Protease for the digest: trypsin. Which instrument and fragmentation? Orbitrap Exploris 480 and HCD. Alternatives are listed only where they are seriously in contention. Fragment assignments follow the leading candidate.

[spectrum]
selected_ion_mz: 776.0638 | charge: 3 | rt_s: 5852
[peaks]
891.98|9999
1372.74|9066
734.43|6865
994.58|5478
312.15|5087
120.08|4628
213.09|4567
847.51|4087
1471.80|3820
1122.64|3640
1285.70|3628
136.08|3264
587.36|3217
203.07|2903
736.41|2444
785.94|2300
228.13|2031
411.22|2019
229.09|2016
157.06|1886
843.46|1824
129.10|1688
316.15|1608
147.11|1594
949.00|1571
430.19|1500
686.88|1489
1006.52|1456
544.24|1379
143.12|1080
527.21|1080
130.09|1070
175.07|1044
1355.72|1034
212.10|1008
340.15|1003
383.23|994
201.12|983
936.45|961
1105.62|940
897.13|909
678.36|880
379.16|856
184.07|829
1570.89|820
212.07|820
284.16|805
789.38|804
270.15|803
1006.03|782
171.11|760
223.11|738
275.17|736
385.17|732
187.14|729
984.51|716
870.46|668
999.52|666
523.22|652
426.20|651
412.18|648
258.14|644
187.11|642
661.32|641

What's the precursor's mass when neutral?
Subtract 1.00728 from the m/z and multiply the result by 3: 2325.170 Da.

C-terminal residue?
Lysine, K.

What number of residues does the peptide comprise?
It contains 20 residues.

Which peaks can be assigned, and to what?
y1 (147.11), y2 (275.17), y5 (587.36), y6 (734.43), y7 (847.51), y8 (994.58), y9 (1122.64), y10 (1285.70), y11 (1372.74), y11 2+ (686.88), y12 (1471.80), y12 2+ (736.41), y13 (1570.89), y13 2+ (785.94), y14 2+ (843.46), y15 2+ (891.98), y16 2+ (949.00), y17 2+ (1006.03), b2 (203.07), b3 (316.15), b4 (430.19), b5 (544.24), y1-H2O (129.10), y1-NH3 (130.09), y2-NH3 (258.14), y9-NH3 (1105.62), y11-NH3 (1355.72), y11-NH3 2+ (678.36), b4-H2O (412.18), b5-NH3 (527.21), b9-H2O (936.45), a2 (175.07), int VS (187.11), int NP (212.10), int PD (213.09), int IN (228.13), int NN (229.09), int PDV (312.15), int SYQ (379.16), int PDVV (411.22), int NPDV (426.20), int PDVVSY (661.32), imm. F (120.08), imm. Y (136.08), y17 2+ iso1 (1006.52)

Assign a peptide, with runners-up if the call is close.
SDINNPDVVSYQFIFGRVQK (confident, 99%)